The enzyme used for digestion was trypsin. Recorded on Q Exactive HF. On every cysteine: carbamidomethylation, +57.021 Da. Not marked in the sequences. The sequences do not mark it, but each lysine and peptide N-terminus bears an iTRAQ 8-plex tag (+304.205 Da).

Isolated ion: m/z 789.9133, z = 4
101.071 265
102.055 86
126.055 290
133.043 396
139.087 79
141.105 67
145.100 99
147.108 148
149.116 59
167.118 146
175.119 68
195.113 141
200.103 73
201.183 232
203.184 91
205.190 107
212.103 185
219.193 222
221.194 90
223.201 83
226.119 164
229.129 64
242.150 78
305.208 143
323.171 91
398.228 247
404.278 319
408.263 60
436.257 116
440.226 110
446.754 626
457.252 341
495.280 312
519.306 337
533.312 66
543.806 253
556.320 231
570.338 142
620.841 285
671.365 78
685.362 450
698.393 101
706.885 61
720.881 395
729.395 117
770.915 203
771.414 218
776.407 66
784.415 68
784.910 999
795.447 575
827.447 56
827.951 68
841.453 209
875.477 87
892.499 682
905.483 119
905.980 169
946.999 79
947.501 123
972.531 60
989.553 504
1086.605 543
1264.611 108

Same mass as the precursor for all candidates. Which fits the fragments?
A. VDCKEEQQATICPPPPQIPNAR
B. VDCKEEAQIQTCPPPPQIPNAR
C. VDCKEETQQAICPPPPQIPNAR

B, which is VDCKEEAQIQTCPPPPQIPNAR.

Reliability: 0.99
Fragment ions: immonium Q = 101.071, immonium E = 102.055, immonium C(cam) = 133.043, internal PP-CO = 167.118, y1 = 175.119, internal PP = 195.113, internal AQ = 200.103, internal PN = 212.103, internal PQ = 226.119, y4 2+ = 229.129, internal QI = 242.150, internal PPQ = 323.171, y7 2+ = 398.228, b1 = 404.278, internal PPQI = 436.257, y4-NH3 = 440.226, y8 2+ = 446.754, y4 = 457.252, y9 2+ = 495.280, b2 = 519.306, internal PPPQI = 533.312, y10 2+ = 543.806, b4 2+ = 556.320, y5 = 570.338, b5 2+ = 620.841, b6 2+ = 685.362, y6 = 698.393, b7 2+ = 720.881, b8-NH3 2+ = 776.407, b8 2+ = 784.910, y7 = 795.447, b9 2+ = 841.453, y8-NH3 = 875.477, y8 = 892.499, b10 2+ = 905.483, b10 2+ M+1 = 905.980, b11-H2O 2+ = 946.999, b11-NH3 2+ = 947.501, y9-NH3 = 972.531, y9 = 989.553, y10 = 1086.605